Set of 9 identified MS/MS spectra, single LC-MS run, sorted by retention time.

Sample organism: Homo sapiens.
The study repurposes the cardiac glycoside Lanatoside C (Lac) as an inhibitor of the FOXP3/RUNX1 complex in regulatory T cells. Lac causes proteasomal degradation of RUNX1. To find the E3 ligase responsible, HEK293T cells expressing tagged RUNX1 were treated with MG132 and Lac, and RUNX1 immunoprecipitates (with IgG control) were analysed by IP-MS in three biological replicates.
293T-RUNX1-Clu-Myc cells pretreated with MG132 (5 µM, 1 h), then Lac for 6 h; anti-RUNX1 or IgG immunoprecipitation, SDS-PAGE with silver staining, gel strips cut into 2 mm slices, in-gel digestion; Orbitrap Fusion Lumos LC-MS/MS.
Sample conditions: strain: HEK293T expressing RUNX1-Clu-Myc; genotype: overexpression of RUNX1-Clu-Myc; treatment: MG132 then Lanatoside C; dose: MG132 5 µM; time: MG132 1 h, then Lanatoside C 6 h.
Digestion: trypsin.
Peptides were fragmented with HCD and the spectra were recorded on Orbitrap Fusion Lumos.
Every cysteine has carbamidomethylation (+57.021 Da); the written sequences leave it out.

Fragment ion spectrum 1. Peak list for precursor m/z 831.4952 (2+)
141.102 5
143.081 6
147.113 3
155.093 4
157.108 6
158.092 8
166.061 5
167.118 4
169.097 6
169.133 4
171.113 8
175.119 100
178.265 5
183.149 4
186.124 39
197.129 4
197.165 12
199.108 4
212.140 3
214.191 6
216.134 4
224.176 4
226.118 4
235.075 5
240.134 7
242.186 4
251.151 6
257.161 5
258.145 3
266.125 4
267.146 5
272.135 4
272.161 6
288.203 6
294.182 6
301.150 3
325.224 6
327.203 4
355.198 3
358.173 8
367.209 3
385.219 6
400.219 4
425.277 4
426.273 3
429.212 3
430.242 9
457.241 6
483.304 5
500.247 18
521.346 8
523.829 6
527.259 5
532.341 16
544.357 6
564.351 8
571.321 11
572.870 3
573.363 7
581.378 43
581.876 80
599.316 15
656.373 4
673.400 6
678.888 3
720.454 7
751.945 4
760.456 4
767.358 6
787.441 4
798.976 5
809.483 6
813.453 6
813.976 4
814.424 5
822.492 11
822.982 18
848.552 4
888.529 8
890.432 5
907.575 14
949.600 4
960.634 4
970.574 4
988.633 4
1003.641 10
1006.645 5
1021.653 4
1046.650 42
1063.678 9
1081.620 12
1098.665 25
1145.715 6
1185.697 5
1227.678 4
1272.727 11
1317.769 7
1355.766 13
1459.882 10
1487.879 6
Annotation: 143.081: b2; 157.108: y1-H2O; 158.092: y1-NH3; 169.133: int. VP-CO; 171.113: int. PT-CO; 175.119: y1; 186.124: int. GK; 197.129: int. VP; 199.108: int. PT; 257.161: int. AGK; 288.203: y2; 294.182: int. PPV; 301.150: int. KGD; 327.203: int. PTK; 358.173: int. GKGD; 367.209: b5-H2O; 385.219: b5; 400.219: int. KGDV; 426.273: int. VPTK; 483.304: int. PTKR; 500.247: b6; 523.829: y9-NH3²⁺; 532.341: y9²⁺; 564.351: y5-NH3; 571.321: a7; 572.870: y10-H2O²⁺; 573.363: y10-NH3²⁺; 581.378: y5; 581.876: y10²⁺; 599.316: b7; 678.888: b14-H2O²⁺; 720.454: y6-NH3; 751.945: y14-NH3²⁺; 760.456: y14²⁺; 822.492: precursor-H2O²⁺; 822.982: precursor-NH3²⁺; 848.552: y7-NH3; 949.600: y8-NH3; 1046.650: y9-NH3; 1063.678: y9; 1081.620: b11; 1145.715: y10-NH3; 1317.769: y12-NH3; 1459.882: a15; 1487.879: b15
Putative IDs:
1. AAGKGDVPTKRPPVLR [good]
Calculated mass: 1660.9737 Da; Explained intensity: 64%; Backbone bonds with an ion: 7 of 15

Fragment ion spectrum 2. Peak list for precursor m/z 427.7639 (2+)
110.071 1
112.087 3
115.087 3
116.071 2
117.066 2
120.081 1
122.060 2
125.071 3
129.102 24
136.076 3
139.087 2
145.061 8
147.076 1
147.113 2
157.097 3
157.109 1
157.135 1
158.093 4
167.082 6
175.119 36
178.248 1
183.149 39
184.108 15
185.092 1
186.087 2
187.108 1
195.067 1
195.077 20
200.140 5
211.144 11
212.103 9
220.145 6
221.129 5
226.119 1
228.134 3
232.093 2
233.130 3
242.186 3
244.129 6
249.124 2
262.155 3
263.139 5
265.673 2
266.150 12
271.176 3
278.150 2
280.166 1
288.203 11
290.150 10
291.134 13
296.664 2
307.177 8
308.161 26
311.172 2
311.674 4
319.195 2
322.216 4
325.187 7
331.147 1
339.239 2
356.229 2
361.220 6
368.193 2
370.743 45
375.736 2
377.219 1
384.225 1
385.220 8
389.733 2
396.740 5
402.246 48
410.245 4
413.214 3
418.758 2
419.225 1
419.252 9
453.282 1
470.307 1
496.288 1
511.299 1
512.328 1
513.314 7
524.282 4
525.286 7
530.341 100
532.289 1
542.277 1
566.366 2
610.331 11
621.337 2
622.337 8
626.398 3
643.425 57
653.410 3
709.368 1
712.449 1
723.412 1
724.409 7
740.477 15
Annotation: 112.087: Imm-R-NH3; 157.109: y1-H2O; 158.093: y1-NH3; 175.119: y1; 183.149: int. PL-CO; 184.108: a2; 195.077: b2-NH3; 200.140: int. NL-CO; 211.144: int. PL; 212.103: b2; 228.134: int. NL; 242.186: int. LK; 265.673: y4²⁺; 271.176: y2-NH3; 288.203: y2; 307.177: b3-H2O; 308.161: b3-NH3; 322.216: y5²⁺; 325.187: b3; 339.239: int. PLK; 356.229: int. LKN; 370.743: y6²⁺; 385.220: y3-NH3; 402.246: y3; 418.758: precursor-H2O²⁺; 419.252: precursor-NH3²⁺; 453.282: b4; 512.328: y4-H2O; 513.314: y4-NH3; 530.341: y4; 566.366: int. PLKNL; 626.398: y5-NH3; 643.425: y5; 740.477: y6
Putative IDs:
1. NPLKNLR [firm]
Calculated mass: 853.5134 Da; Explained intensity: 68%; Backbone bonds with an ion: 6 of 6

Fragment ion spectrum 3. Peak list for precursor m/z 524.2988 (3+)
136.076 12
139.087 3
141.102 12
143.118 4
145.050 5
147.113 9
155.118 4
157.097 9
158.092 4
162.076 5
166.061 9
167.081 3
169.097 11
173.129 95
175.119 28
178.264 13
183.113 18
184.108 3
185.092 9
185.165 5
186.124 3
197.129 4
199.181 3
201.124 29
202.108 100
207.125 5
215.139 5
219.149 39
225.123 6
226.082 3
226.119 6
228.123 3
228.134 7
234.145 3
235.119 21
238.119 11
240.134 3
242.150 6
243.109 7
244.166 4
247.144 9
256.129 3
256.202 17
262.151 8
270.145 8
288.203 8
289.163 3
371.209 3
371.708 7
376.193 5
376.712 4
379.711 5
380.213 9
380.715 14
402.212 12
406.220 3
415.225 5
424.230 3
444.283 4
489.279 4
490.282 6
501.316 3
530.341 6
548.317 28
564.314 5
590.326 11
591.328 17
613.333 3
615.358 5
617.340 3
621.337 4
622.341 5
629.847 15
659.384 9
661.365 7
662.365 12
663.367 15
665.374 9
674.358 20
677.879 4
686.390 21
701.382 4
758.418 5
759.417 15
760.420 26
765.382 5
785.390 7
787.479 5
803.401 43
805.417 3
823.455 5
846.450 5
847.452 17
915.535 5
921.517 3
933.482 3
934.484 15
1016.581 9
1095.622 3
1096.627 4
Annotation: 158.092: y1-NH3; 175.119: y1; 225.123: b2-NH3; 242.150: b2; 548.317: y9²⁺; 665.374: y11²⁺; 1095.622: y9; 1096.627: y9 13C
Putative IDs:
1. LQPHPQLSPEIRR [good]
Calculated mass: 1569.8740 Da; Explained intensity: 8%; Backbone bonds with an ion: 3 of 12
Probably co-isolated: LSSPATLNSR/2 at m/z 523.28, with 201.124: b2; 262.151: y2; 376.193: y3; 489.279: y4; 590.326: y5; 661.365: y6; 758.418: y7

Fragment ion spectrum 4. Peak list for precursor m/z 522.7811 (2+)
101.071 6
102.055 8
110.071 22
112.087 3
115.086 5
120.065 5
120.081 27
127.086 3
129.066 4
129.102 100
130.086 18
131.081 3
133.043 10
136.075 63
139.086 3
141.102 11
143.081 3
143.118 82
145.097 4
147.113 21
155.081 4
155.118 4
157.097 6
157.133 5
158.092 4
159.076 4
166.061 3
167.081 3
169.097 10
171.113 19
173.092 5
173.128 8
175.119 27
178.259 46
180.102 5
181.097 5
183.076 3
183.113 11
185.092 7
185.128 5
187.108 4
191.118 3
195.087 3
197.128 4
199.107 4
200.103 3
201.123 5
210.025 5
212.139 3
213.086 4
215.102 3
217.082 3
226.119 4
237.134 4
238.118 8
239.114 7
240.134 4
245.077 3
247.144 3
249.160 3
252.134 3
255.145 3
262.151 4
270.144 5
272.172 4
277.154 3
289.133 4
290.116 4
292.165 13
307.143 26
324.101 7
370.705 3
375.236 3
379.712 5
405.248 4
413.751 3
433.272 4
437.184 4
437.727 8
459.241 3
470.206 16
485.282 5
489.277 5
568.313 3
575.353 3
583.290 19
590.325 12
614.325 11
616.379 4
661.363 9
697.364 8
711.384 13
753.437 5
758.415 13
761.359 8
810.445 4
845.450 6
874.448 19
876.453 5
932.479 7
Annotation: 129.102: y1-H2O; 130.086: y1-NH3; 133.043: Imm-C(cam); 136.075: Imm-Y; 143.118: a2; 147.113: y1; 171.113: b2; 289.133: y2-H2O; 290.116: y2-NH3; 307.143: y2; 405.248: int. IYK; 437.184: int. LYC; 437.727: y6²⁺; 470.206: y3; 568.313: int. YKLY; 575.353: b5; 583.290: y4; 711.384: y5; 874.448: y6
Putative IDs:
1. GIYKLYCK [firm]
Calculated mass: 1043.5474 Da; Explained intensity: 46%; Backbone bonds with an ion: 6 of 7
Probably co-isolated: LSSPATLNSR/2 at m/z 523.29, with 175.119: y1; 201.123: b2; 262.151: y2; 489.277: y4; 590.325: y5; 661.363: y6; 758.415: y7; 845.450: y8; 932.479: y9

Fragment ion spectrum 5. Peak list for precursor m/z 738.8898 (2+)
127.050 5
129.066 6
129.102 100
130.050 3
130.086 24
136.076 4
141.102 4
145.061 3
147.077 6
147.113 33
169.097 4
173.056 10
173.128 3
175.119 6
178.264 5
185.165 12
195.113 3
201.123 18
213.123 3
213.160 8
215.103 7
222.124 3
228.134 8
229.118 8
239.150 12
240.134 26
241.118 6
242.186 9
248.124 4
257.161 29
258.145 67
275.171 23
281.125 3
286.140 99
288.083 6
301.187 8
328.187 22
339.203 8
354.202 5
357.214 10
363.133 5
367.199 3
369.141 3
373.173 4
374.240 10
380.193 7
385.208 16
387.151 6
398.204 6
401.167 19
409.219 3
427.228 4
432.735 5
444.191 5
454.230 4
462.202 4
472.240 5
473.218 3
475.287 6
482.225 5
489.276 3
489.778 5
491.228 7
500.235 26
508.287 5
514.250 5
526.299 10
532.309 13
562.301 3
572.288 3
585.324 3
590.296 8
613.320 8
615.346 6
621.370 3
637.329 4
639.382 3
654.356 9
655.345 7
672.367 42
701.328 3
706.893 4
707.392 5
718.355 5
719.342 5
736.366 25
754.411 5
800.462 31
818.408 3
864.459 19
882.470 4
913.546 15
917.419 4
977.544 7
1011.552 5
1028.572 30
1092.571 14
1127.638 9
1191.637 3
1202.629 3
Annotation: 129.102: y1-H2O; 130.086: y1-NH3; 145.061: a2; 147.113: y1; 173.056: b2; 257.161: y2-H2O; 258.145: a3; 275.171: y2; 286.140: b3; 328.187: int. DIV; 357.214: y3-NH3; 363.133: int. GM[+15.9949]GT; 367.199: b4-H2O; 374.240: y3; 385.208: b4; 432.735: y8²⁺; 472.240: a5; 475.287: y4; 482.225: b5-H2O; 489.276: y9²⁺; 500.235: b5; 532.309: y5; 585.324: a6; 613.320: b6; 615.346: y6-CH4SO; 672.367: y7-CH4SO; 706.893: precursor-CH4SO²⁺; 707.392: precursor-CH4SO²⁺ 13C; 718.355: y7-H2O; 719.342: y7-NH3; 736.366: y7; 800.462: y8-CH4SO; 864.459: y8; 913.546: y9-CH4SO; 977.544: y9; 1028.572: y10-CH4SO; 1092.571: y10; 1127.638: y11-CH4SO; 1191.637: y11
Putative IDs:
1. GDIVDIKGM[+15.9949]GTVQK [firm]
Calculated mass: 1475.7654 Da; Explained intensity: 67%; Backbone bonds with an ion: 11 of 13

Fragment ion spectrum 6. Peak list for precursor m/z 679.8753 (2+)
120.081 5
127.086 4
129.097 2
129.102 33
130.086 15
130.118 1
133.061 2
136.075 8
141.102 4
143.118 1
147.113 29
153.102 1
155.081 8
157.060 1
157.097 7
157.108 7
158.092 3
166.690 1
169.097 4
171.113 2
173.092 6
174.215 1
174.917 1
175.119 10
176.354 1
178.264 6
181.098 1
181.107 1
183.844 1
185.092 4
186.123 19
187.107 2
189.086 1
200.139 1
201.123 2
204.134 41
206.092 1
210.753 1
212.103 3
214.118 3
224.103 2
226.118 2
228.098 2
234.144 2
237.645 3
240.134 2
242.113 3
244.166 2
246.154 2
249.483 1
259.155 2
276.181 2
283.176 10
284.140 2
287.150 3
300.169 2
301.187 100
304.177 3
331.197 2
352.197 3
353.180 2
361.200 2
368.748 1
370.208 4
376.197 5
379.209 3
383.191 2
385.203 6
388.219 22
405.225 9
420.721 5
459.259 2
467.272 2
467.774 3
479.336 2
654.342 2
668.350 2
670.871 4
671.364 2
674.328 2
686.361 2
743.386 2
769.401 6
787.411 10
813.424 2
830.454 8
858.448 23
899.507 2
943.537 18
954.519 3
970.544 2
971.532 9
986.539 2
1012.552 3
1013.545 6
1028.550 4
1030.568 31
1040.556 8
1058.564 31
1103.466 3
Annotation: 120.081: Imm-F; 127.086: int. PG-CO; 129.102: y1-H2O; 130.086: y1-NH3; 147.113: y1; 155.081: int. PG; 157.097: int. PS-CO; 173.092: int. TA; 185.092: int. PS; 186.123: y2-H2O; 187.107: y2-NH3; 189.086: int. ST; 201.123: int. LS; 204.134: y2; 224.103: int. SPG-H2O; 242.113: int. SPG; 276.181: a2; 283.176: y3-H2O; 287.150: b2-NH3; 301.187: y3; 304.177: b2; 370.208: y4-H2O; 383.191: int. TPPS; 385.203: b7-H2O²⁺; 388.219: y4; 405.225: b3; 420.721: b8-H2O²⁺; 668.350: b6-H2O; 670.871: precursor-H2O²⁺; 671.364: precursor-NH3²⁺; 686.361: b6; 769.401: b7-H2O; 787.411: b7; 830.454: a8; 858.448: b8; 943.537: a9; 954.519: y10; 971.532: b9; 1030.568: a10; 1040.556: b10-H2O; 1058.564: b10
Putative IDs:
1. RFTPPSTALSPGK [firm]
Calculated mass: 1357.7354 Da; Explained intensity: 77%; Backbone bonds with an ion: 9 of 12

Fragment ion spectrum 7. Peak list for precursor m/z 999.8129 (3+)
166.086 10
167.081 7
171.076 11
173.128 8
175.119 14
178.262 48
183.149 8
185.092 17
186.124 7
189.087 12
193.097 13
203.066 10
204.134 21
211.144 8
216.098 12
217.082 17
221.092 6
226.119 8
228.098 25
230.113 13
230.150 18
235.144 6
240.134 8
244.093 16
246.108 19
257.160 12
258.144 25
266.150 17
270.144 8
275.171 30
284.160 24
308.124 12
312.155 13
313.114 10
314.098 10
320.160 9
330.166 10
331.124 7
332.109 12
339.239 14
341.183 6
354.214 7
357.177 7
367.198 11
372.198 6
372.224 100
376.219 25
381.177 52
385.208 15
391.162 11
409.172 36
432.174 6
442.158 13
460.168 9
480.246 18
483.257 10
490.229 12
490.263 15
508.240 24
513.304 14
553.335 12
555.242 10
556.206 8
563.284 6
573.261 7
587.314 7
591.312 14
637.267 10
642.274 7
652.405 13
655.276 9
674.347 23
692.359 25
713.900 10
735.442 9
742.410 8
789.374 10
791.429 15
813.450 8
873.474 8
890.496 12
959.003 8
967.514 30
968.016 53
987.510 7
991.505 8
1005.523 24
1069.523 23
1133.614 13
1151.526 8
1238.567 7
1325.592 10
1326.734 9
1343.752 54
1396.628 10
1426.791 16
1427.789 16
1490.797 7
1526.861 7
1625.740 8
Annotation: 186.124: y2-H2O; 204.134: y2; 216.098: a3; 226.119: int. PAG; 228.098: int. ASS-H2O; 244.093: b3; 246.108: int. ASS; 257.160: y3-H2O; 258.144: y3-NH3; 266.150: int. VPS-H2O; 275.171: y3; 284.160: int. VPS; 312.155: int. SEL-H2O; 313.114: b4-H2O; 314.098: int. DSE-H2O; 330.166: int. SEL; 331.124: b4; 332.109: int. DSE; 354.214: y4-H2O; 372.224: y4; 385.208: int. STVP; 391.162: int. FQD; 409.172: int. SSSF; 432.174: a5; 442.158: b5-H2O; 460.168: b5; 483.257: y5-NH3; 513.304: int. PSVTK; 555.242: b6-H2O; 587.314: y6; 642.274: b7-H2O; 674.347: y7; 789.374: y8; 1069.523: y21²⁺; 1151.526: y11; 1238.567: y12; 1325.592: y13; 1396.628: y14; 1625.740: y16
Putative IDs:
1. GADSELSTVPSVTKTQASSSFQDSSQPAGK [firm]
Calculated mass: 2996.4211 Da; Explained intensity: 41%; Backbone bonds with an ion: 15 of 29

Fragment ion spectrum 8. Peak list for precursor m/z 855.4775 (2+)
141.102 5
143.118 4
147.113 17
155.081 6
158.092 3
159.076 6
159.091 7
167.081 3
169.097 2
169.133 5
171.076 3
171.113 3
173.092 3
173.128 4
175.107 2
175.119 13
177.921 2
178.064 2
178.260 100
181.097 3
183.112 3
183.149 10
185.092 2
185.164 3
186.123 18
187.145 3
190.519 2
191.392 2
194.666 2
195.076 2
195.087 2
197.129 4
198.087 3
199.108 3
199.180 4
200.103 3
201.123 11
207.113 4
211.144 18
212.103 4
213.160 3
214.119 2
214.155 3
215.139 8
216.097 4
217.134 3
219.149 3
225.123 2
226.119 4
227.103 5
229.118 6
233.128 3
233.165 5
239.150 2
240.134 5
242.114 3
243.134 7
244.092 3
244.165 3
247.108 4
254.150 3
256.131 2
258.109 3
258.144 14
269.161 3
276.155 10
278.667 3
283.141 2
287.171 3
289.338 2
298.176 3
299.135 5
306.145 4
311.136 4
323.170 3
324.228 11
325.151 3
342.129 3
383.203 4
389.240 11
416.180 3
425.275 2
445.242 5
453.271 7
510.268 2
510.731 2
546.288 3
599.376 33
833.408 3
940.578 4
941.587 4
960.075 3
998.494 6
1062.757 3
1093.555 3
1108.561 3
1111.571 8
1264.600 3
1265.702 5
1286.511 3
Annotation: 147.113: y1; 159.076: b2; 198.087: int. GTG-H2O; 216.097: int. GTG; 242.114: b3-H2O; 258.144: y2-H2O; 269.161: int. TGK-H2O; 276.155: y2; 287.171: int. TGK; 299.135: b4-H2O; 306.145: int. SFA; 324.228: int. IPL; 389.240: y3; 445.242: b5; 453.271: int. PLIE; 546.288: b6; 599.376: y5; 998.494: b10; 1111.571: b11; 1265.702: y11
Putative IDs:
1. TGTGKTFSFAIPLIEK [firm]
Calculated mass: 1708.9400 Da; Explained intensity: 28%; Backbone bonds with an ion: 8 of 15

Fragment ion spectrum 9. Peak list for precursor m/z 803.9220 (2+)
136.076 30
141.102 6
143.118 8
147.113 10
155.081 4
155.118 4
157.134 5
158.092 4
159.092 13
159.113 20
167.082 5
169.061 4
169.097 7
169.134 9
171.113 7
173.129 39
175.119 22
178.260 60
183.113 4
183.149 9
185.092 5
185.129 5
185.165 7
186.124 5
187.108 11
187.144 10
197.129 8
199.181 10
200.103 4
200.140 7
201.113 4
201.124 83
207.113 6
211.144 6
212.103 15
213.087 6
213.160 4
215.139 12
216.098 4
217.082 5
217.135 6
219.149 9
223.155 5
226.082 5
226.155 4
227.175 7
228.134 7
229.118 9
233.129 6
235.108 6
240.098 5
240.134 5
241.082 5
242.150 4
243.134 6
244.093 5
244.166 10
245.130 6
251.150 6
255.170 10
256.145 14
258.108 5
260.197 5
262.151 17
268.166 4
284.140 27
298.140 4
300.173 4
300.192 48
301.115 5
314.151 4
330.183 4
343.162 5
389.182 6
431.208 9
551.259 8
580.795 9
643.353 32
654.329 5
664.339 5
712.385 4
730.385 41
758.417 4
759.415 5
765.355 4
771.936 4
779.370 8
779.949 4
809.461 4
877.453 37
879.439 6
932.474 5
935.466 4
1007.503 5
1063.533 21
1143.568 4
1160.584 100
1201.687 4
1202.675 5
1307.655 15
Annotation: 143.118: int. GL-CO; 155.081: int. PG; 158.092: y1-NH3; 159.092: Imm-W; 167.082: int. SP-H2O; 171.113: int. GL; 173.129: a2; 175.119: y1; 183.113: b2-H2O; 185.092: int. SP; 185.165: int. LV-CO; 201.124: b2; 207.113: int. FS-CO; 212.103: int. PGG; 213.160: int. LV; 217.135: int. FP-CO; 235.108: int. FS; 245.130: int. FP; 256.145: int. PW-CO; 284.140: int. PW; 300.192: b3; 389.182: int. FSPG; 431.208: int. FPW; 580.795: y11²⁺; 643.353: y7; 654.329: y12²⁺; 712.385: b6-H2O; 877.453: b7; 1063.533: y10; 1143.568: y11-NH3; 1160.584: y11; 1307.655: y12
Putative IDs:
1. SLVFPWFSPGGSGLR [firm]
Calculated mass: 1605.8304 Da; Explained intensity: 52%; Backbone bonds with an ion: 7 of 14